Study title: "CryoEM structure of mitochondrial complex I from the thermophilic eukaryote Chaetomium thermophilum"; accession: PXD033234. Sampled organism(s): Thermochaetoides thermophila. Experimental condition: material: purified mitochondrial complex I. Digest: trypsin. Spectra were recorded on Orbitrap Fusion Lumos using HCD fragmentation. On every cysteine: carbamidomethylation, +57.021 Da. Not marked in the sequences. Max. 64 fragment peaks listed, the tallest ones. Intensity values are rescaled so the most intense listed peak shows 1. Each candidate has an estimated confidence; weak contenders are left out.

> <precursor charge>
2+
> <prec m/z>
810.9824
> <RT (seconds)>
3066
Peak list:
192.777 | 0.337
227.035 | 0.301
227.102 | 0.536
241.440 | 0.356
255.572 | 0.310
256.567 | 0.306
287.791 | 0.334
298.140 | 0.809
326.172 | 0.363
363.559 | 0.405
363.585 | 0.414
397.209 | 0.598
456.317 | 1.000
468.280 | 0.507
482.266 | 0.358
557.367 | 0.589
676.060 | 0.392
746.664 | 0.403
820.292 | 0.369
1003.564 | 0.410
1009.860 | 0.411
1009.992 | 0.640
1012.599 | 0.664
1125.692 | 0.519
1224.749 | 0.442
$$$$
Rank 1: APEVVLNDLITPLVK
How sure: highly likely
Theoretical neutral mass: 1619.9498 Da
Matched intensity: 42%
Source protein: Ribosomal protein L19 (CTHT_0047080, G0S9T3)
Protein's organism: Chaetomium thermophilum
Neutral mass: 1619.950 Da
Ion assignments: 298.140 [b3], 326.172 [int PEV], 397.209 [b4], 456.317 [y4], 557.367 [y5], 1012.599 [y9], 1125.692 [y10], 1224.749 [y11]